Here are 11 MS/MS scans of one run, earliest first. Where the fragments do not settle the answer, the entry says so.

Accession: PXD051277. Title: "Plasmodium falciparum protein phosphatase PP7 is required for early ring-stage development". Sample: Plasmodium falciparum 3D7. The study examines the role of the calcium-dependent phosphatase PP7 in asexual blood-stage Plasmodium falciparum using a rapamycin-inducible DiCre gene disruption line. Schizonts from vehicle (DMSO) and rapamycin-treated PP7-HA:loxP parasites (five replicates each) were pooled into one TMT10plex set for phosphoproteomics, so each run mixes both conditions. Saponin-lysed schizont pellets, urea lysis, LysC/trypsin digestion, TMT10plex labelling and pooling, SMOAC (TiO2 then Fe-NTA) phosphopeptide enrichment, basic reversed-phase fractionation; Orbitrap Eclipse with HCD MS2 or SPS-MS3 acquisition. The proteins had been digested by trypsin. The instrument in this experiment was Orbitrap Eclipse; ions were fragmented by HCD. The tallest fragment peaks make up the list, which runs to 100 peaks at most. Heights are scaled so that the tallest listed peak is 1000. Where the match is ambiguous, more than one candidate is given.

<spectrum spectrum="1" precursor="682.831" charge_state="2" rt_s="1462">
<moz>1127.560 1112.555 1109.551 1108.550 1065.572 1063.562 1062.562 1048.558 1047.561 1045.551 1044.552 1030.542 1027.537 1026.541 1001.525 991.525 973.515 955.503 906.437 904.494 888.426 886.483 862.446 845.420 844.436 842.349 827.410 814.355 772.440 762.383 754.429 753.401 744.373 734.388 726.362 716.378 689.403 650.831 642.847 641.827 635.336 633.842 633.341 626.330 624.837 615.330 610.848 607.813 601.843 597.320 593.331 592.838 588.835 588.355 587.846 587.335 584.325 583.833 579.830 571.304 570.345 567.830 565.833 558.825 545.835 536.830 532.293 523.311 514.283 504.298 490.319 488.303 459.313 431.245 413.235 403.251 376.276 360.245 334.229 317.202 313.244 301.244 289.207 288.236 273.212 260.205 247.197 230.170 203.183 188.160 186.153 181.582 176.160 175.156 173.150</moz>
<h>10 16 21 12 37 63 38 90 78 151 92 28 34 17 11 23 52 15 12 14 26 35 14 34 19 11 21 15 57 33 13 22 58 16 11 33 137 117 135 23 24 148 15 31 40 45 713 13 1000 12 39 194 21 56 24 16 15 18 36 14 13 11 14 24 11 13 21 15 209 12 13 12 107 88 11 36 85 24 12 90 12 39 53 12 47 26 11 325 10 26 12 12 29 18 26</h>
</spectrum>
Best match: (tmt)-SNT(ph)TEM(ox)K(tmt) 85% / (tmt)-SNTT(ph)EM(ox)K(tmt) 15%
Localization is not certain.
Interpreted peaks for the first candidate: 230.170 intact tag, 289.207 a1, 317.202 b1, 376.276 y1, 403.251 a2, 413.235 b2-H2O, 431.245 b2, 459.313 y2-CH4SO, 514.283 b3-H3PO4, 523.311 y2, 588.355 y3-CH4SO, 615.330 b4-H3PO4, 633.842 p-H3PO4++, 650.831 p-CH4SO++, 689.403 y4-CH4SO, 744.373 b5-H3PO4, 753.401 y4, 814.355 a5, 842.349 b5

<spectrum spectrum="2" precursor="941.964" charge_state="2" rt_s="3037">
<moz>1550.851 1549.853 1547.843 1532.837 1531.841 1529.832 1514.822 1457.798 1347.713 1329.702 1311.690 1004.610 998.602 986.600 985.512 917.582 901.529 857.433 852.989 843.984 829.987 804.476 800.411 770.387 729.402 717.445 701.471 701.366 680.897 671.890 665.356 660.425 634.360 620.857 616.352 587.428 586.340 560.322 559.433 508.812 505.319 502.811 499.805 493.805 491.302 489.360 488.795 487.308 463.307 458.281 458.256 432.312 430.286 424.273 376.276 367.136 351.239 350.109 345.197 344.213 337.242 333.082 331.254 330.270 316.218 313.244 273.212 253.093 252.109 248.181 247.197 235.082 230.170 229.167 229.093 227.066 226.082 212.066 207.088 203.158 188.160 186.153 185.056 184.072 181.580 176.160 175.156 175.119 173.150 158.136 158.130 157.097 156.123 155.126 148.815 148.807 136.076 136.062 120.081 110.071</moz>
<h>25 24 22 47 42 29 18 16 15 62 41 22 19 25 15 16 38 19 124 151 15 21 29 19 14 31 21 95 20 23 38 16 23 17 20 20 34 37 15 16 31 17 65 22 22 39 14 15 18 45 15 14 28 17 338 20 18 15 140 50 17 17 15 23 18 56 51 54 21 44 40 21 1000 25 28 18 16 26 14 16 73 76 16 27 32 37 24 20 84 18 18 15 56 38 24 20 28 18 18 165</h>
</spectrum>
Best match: (tmt)-DLQDS(ph)K(tmt)S(ph)DK(tmt) 99%
Interpreted peaks: 230.170 intact tag, 345.197 b1, 376.276 y1, 430.286 a2, 458.281 b2, 491.302 y2, 560.322 y3-H3PO4, 586.340 b3, 701.366 b4, 770.387 b5-H3PO4, 917.582 y4-H3PO4

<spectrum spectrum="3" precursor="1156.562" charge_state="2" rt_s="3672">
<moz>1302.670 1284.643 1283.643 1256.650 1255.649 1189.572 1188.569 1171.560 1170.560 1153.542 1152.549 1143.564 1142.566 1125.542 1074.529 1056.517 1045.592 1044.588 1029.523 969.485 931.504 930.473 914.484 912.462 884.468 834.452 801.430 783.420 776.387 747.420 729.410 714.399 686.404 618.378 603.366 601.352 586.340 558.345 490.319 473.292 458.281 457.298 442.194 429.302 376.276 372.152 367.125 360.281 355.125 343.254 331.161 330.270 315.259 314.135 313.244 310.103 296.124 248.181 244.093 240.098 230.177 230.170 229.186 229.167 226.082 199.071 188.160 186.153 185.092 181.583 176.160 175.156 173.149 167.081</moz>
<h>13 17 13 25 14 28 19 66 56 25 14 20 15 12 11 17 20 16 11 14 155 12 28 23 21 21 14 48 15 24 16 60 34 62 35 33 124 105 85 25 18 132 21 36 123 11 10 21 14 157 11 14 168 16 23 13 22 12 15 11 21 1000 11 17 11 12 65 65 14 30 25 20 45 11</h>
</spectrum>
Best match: (tmt)-INEQSEGS(ph)NLPSEQNK(tmt) 85% / (tmt)-INEQS(ph)EGSNLPSEQNK(tmt) 10%
Localization is not certain.
Interpreted peaks for the first candidate: 167.081 int PS-H2O, 185.092 int PS, 226.082 int NE-H2O, 230.170 intact tag, 244.093 int NE, 296.124 int PSE-H2O, 314.135 int PSE, 315.259 a1, 343.254 b1, 372.152 int NEQ, 376.276 y1, 429.302 a2, 442.194 int PSEQ, 457.298 b2, 473.292 y2-NH3, 490.319 y2, 558.345 a3, 586.340 b3, 601.352 y3-NH3, 618.378 y3, 686.404 a4, 714.399 b4, 729.410 y4-H2O, 747.420 y4, 783.420 b5-H2O, 801.430 b5, 834.452 y5, 912.462 b6-H2O, 914.484 y6-NH3, 930.473 b6, 931.504 y6, 969.485 b7-H2O, 1044.588 y7, 1045.592 y7 iso1, 1056.517 b8-H3PO4, 1170.560 b9-H3PO4, 1171.560 b9-H3PO4 iso1, 1283.643 b10-H3PO4, 1284.643 b10-H3PO4 iso1

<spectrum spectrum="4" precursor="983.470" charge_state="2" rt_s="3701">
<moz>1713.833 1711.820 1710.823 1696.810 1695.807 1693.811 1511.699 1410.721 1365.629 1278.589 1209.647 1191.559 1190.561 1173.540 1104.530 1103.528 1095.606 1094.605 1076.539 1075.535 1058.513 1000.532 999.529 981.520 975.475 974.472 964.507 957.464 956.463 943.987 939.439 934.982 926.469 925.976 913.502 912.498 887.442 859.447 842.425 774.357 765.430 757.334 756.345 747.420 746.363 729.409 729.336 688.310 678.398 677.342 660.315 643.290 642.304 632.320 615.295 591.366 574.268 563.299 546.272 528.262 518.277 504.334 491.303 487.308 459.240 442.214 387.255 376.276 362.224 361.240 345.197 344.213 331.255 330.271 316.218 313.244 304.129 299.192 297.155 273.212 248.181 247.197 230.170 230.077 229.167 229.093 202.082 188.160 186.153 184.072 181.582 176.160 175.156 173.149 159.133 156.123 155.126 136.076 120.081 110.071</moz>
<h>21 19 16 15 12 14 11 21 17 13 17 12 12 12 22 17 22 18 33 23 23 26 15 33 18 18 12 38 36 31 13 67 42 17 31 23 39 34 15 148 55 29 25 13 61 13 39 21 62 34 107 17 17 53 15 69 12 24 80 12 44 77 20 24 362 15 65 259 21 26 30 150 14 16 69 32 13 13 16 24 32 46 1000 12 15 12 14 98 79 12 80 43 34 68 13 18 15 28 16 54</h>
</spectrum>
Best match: (tmt)-NDSNNLS(ph)FSSSQK(tmt) 98%
Interpreted peaks: 120.081 imm. F, 230.170 intact tag, 316.218 a1, 344.213 b1, 376.276 y1, 442.214 b2-NH3, 459.240 b2, 487.308 y2-NH3, 504.334 y2, 518.277 a3, 528.262 b3-H2O, 546.272 b3, 591.366 y3, 632.320 a4, 642.304 b4-H2O, 643.290 b4-NH3, 660.315 b4, 678.398 y4, 746.363 a5, 747.420 y5-H2O, 756.345 b5-H2O, 757.334 b5-NH3, 765.430 y5, 774.357 b5, 859.447 a6, 887.442 b6, 912.498 y6, 956.463 b7-H3PO4, 957.464 b7-H3PO4 iso1, 974.472 p-H2O++, 981.520 y7-H3PO4, 1094.605 y8-H3PO4, 1095.606 y8-H3PO4 iso1, 1103.528 b8-H3PO4, 1104.530 b8-H3PO4 iso1, 1190.561 b9-H3PO4, 1191.559 b9-H3PO4 iso1

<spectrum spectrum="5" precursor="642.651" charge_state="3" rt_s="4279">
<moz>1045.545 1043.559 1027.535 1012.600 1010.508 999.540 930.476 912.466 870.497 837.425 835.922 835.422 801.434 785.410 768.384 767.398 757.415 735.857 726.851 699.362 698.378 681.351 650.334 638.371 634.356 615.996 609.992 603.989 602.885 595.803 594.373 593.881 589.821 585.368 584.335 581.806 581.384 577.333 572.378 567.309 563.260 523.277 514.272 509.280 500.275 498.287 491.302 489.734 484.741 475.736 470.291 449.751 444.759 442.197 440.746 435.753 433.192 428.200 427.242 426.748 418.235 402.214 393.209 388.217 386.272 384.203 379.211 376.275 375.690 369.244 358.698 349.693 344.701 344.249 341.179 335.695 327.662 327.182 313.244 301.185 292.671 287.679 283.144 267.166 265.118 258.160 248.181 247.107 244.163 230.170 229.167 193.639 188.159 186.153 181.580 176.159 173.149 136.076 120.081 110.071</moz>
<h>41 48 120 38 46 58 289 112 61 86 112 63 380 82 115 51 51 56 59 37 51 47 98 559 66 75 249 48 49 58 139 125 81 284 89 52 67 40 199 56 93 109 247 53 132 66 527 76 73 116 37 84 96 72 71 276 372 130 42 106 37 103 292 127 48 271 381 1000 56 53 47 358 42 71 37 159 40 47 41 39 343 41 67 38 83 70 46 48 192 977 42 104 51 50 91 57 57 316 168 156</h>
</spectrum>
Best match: (tmt)-RES(ph)NSIEYFDK(tmt) 90% / (tmt)-RESNS(ph)IEYFDK(tmt) 10%
Localization is not certain.
Interpreted peaks for the first candidate: 120.081 imm. F, 136.076 imm. Y, 193.639 b1++, 230.170 intact tag, 258.160 b2++, 292.671 b3-H3PO4++, 349.693 b4-H3PO4++, 376.275 y1, 386.272 b1, 393.209 b5-H3PO4++, 433.192 b5-H2O++, 442.197 b5++, 449.751 b6-H3PO4++, 489.734 b6-H2O++, 491.302 y2, 498.287 b2-NH3, 514.272 b7-H3PO4++, 563.260 b7++, 584.335 b3-H3PO4, 595.803 b8-H3PO4++, 609.992 p-H3PO4+++, 638.371 y3, 698.378 b4-H3PO4, 726.851 b10-H3PO4++, 785.410 b5-H3PO4, 801.434 y4, 912.466 y5-H2O, 930.476 y5, 1027.535 b7-H3PO4, 1043.559 y6

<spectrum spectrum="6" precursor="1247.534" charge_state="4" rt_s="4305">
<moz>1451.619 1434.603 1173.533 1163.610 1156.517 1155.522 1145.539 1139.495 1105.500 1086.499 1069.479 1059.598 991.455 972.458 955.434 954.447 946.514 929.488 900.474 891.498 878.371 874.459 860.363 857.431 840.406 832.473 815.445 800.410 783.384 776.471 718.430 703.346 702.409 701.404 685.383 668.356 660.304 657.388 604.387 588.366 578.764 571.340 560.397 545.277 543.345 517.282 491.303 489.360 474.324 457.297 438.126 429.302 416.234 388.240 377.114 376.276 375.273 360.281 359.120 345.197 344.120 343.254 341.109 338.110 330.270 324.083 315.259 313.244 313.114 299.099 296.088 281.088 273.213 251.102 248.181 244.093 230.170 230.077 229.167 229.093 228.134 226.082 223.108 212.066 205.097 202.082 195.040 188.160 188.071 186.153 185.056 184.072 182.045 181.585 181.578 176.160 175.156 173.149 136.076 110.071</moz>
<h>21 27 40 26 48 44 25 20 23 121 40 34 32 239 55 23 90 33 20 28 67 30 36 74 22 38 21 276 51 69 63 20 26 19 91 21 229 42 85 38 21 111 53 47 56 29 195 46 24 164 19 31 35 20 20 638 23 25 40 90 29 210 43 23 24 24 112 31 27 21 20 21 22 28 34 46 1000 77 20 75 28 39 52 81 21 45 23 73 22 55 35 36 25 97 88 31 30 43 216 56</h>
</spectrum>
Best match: (tmt)-LNNNDGDNSYDNENDM(ox)INNDYNERHS(ph)GNNSYINNNLDK(tmt) 30% / (tmt)-LNNNDGDNSYDNENDM(ox)INNDYNERHSGNNS(ph)YINNNLDK(tmt) 30% / (tmt)-LNNNDGDNSYDNENDM(ox)INNDY(ph)NERHSGNNSYINNNLDK(tmt) 15% / (tmt)-LNNNDGDNSYDNENDM(ox)INNDYNERHSGNNSY(ph)INNNLDK(tmt) 10%
Localization is not certain.
Interpreted peaks for the first candidate: 110.071 imm. H, 136.076 imm. Y, 184.072 int NS-H2O, 202.082 int NS, 223.108 int SY-CO, 226.082 int NE-H2O, 228.134 int IN, 229.093 int NN, 230.077 int ND, 230.170 intact tag, 244.093 int NE, 251.102 int SY, 315.259 a1, 341.109 int DNE-H2O, 343.254 b1, 344.120 int NND, 359.120 int DNE, 376.276 y1, 377.114 int NDM(ox), 429.302 a2, 457.297 b2, 491.303 y2, 543.345 a3, 571.340 b3, 604.387 y3, 657.388 a4, 668.356 b4-NH3, 685.383 b4, 701.404 y4-NH3, 718.430 y4, 783.384 b5-NH3, 800.410 b5, 815.445 y5-NH3, 832.473 y5, 840.406 b6-NH3, 857.431 b6, 929.488 y6-NH3, 946.514 y6, 954.447 b7-H2O, 955.434 b7-NH3, 972.458 b7, 1059.598 y7, 1069.479 b8-NH3, 1086.499 b8, 1145.539 a9, 1155.522 b9-H2O, 1156.517 b9-NH3, 1173.533 b9, 1434.603 b11-NH3, 1451.619 b11

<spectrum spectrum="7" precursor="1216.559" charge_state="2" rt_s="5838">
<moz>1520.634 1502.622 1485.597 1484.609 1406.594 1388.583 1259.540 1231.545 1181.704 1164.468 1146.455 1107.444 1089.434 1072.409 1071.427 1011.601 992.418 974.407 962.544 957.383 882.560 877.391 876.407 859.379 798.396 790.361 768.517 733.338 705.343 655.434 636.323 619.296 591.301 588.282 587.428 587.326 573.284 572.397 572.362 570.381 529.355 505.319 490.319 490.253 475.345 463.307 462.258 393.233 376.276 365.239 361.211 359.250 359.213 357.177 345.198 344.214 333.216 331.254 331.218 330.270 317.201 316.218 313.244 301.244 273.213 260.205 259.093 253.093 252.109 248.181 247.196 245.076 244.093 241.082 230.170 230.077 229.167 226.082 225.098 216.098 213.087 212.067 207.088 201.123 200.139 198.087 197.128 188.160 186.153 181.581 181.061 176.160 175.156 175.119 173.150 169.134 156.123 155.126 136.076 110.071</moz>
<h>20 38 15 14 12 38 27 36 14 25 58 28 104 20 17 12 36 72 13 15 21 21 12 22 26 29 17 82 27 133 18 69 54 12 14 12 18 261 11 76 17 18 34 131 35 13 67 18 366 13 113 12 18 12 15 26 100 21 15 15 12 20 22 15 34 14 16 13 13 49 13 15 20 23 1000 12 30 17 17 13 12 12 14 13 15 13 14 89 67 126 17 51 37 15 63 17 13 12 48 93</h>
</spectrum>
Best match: (tmt)-MEENGS(ph)DDGLENIM(ox)PVK(tmt) 99%
Interpreted peaks: 230.170 intact tag, 333.216 a1, 357.177 int LEN, 359.250 y1-NH3, 361.211 b1, 376.276 y1, 462.258 a2, 475.345 y2, 490.253 b2, 572.397 y3, 591.301 a3, 619.296 b3, 655.434 y4-CH4SO, 705.343 a4, 733.338 b4, 768.517 y5-CH4SO, 790.361 b5, 859.379 b6-H3PO4, 882.560 y6-CH4SO, 974.407 b7-H3PO4, 1011.601 y7-CH4SO, 1089.434 b8-H3PO4, 1146.455 b9-H3PO4, 1181.704 y9-CH4SO, 1259.540 b10-H3PO4, 1388.583 b11-H3PO4, 1502.622 b12-H3PO4

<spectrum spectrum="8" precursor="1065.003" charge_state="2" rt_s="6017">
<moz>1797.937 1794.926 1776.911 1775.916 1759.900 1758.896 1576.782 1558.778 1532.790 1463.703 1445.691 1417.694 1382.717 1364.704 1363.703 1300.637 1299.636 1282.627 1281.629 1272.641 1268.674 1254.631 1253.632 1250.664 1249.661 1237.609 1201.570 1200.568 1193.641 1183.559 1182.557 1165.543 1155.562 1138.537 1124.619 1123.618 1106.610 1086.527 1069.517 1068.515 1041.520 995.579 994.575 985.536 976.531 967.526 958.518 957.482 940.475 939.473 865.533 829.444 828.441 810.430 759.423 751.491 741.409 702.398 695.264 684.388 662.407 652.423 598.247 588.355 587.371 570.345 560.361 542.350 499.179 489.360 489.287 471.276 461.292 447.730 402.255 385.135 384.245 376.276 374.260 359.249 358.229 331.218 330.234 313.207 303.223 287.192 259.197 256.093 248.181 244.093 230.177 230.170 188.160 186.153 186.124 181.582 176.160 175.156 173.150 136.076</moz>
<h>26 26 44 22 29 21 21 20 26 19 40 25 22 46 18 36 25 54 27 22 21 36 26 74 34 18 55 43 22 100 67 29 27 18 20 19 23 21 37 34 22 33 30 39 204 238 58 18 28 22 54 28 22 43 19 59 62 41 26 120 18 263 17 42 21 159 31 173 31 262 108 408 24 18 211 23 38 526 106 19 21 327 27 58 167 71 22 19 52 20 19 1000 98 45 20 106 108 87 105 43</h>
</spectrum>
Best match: (tmt)-TAS(ph)VNGS(ph)EENVYLK(tmt) 98%
Interpreted peaks: 136.076 imm. Y, 230.170 intact tag, 244.093 int EN, 303.223 a1, 331.218 b1, 359.249 y1-NH3, 374.260 a2, 376.276 y1, 384.245 b2-H2O, 402.255 b2, 471.276 b3-H3PO4, 489.360 y2, 570.345 b4-H3PO4, 652.423 y3, 684.388 b5-H3PO4, 741.409 b6-H3PO4, 751.491 y4, 865.533 y5, 994.575 y6, 995.579 y6 iso1, 1123.618 y7, 1124.619 y7 iso1, 1249.661 y9-H3PO4, 1363.703 y10-H3PO4

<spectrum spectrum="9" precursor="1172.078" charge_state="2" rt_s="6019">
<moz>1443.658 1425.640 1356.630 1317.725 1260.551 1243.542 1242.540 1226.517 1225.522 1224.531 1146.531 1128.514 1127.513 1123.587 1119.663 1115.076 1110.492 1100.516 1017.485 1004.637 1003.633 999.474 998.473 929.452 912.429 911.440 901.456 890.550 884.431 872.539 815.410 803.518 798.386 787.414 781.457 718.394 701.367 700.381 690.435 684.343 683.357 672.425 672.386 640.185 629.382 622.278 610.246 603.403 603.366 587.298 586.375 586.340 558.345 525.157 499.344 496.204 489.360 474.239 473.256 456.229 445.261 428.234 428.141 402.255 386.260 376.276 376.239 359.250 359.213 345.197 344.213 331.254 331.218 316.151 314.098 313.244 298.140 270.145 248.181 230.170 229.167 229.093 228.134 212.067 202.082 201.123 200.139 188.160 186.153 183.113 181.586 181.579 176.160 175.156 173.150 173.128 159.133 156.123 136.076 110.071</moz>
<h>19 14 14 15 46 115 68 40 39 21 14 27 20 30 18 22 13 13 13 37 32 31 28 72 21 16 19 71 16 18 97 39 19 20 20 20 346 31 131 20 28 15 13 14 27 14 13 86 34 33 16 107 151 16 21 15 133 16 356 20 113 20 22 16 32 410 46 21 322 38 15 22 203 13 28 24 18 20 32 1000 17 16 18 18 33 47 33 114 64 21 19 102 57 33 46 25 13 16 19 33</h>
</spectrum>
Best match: (tmt)-ENLDNNS(ph)EDISLSNIK(tmt) 98%
Interpreted peaks: 173.128 int IS-CO, 183.113 int IS-H2O, 200.139 int NL-CO, 201.123 int IS, 202.082 int SN, 228.134 int NL, 229.093 int NN, 230.170 intact tag, 298.140 int DIS-H2O, 316.151 int DIS, 331.218 a1, 359.213 b1, 359.250 y1-NH3, 376.276 y1, 445.261 a2, 456.229 b2-NH3, 473.256 b2, 489.360 y2, 525.157 int S(ph)EDI, 558.345 a3, 586.340 b3, 586.375 y3-NH3, 603.403 y3, 672.425 y4-H2O, 683.357 b4-H2O, 684.343 b4-NH3, 690.435 y4, 701.367 b4, 787.414 a5, 798.386 b5-NH3, 803.518 y5, 815.410 b5, 872.539 y6-H2O, 890.550 y6, 901.456 a6, 911.440 b6-H2O, 912.429 b6-NH3, 929.452 b6, 998.473 b7-H3PO4, 999.474 b7-H3PO4 iso1, 1003.633 y7, 1004.637 y7 iso1, 1127.513 b8-H3PO4, 1128.514 b8-H3PO4 iso1, 1242.540 b9-H3PO4

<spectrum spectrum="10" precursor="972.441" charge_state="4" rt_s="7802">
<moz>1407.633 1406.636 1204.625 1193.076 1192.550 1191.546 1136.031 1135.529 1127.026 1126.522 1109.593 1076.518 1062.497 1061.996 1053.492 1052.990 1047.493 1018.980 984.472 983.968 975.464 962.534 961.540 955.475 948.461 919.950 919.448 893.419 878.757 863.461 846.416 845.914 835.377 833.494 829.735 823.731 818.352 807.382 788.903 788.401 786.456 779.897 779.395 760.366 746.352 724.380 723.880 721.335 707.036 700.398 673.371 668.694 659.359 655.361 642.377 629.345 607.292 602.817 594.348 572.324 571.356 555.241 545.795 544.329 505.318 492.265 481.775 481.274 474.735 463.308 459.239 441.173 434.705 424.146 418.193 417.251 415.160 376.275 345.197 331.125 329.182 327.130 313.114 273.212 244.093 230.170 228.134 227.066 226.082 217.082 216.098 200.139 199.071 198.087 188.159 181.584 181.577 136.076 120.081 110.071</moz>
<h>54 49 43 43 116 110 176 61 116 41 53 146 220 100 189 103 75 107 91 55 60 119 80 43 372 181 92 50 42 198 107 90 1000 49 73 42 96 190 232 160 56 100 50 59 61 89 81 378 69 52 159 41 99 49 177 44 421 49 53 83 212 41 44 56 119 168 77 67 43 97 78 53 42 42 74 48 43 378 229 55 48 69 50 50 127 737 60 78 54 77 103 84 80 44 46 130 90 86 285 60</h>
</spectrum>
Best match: (tmt)-DFDNNIQDTNLFSS(ph)EFDEELNEYRHEK(tmt) 60% / (tmt)-DFDNNIQDTNLFS(ph)SEFDEELNEYRHEK(tmt) 40%
Localization is not certain.
Interpreted peaks for the first candidate: 110.071 imm. H, 120.081 imm. F, 136.076 imm. Y, 198.087 int TN-H2O, 199.071 int DT-H2O, 200.139 int NI-CO, 216.098 int TN, 217.082 int DT, 228.134 int NI, 230.170 intact tag, 244.093 int QD, 313.114 int DTN-H2O, 329.182 int TNL, 331.125 int DTN, 345.197 b1, 376.275 y1, 481.274 y5++, 481.775 y5++ iso1, 492.265 b2, 505.318 y2, 545.795 y6++, 602.817 y7++, 607.292 b3, 642.377 y3, 659.359 y8++, 721.335 b4, 723.880 y9++, 724.380 y9++ iso1, 779.395 y10-H2O++, 788.401 y10++, 788.903 y10++ iso1, 807.382 a5, 818.352 b5-NH3, 835.377 b5, 845.914 y11++, 846.416 y11++ iso1, 919.448 y12++, 919.950 y12++ iso1, 948.461 b6, 961.540 y5, 975.464 y13-NH3++, 983.968 y13++, 984.472 y13++ iso1, 1061.996 y15-H3PO4++, 1062.497 y15-H3PO4++ iso1, 1076.518 b7, 1135.529 y16-H3PO4++, 1191.546 b8, 1192.550 b8 iso1, 1204.625 y7, 1406.636 b10, 1407.633 b10 iso1

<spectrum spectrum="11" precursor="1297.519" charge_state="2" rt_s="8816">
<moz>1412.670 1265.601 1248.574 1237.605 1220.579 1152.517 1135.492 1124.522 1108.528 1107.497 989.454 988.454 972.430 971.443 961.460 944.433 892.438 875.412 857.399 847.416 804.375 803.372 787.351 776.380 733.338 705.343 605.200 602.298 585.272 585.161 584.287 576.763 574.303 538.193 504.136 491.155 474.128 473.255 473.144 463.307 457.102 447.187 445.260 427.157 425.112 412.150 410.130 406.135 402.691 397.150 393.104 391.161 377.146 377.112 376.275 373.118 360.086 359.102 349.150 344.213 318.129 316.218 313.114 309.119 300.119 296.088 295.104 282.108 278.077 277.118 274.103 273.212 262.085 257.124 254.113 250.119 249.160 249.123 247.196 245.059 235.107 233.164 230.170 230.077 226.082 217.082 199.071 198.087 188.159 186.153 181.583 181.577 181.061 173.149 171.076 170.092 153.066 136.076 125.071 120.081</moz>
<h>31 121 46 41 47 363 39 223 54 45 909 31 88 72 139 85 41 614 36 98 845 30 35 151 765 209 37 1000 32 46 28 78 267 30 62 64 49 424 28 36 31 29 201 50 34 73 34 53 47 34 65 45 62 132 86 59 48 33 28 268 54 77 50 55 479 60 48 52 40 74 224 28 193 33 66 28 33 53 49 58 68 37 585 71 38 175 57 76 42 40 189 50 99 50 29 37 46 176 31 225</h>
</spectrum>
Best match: (tmt)-NEEMAANYLFENM(ox)NDFTS(ph)E 90% / (tmt)-NEEMAANYLFENM(ox)NDFT(ph)SE 10%
Localization is not certain.
Interpreted peaks for the first candidate: 120.081 imm. F, 136.076 imm. Y, 217.082 y2-H3PO4, 230.077 int ND, 230.170 intact tag, 249.123 int FT, 257.124 int AAN, 262.085 int NM(ox), 277.118 int FE, 316.218 a1, 318.129 y3-H3PO4, 344.213 b1, 349.150 int ANY, 377.112 int M(ox)ND, 377.146 int NDF, 391.161 int FEN, 445.260 a2, 473.255 b2, 491.155 int NM(ox)ND, 538.193 int FENM(ox), 574.303 a3, 584.287 b3-H2O, 585.272 b3-NH3, 602.298 b3, 705.343 a4, 733.338 b4, 776.380 a5, 787.351 b5-NH3, 804.375 b5, 847.416 a6, 857.399 b6-H2O, 875.412 b6, 961.460 a7, 971.443 b7-H2O, 972.430 b7-NH3, 989.454 b7, 1124.522 a8, 1135.492 b8-NH3, 1152.517 b8, 1237.605 a9, 1248.574 b9-NH3, 1265.601 b9, 1412.670 b10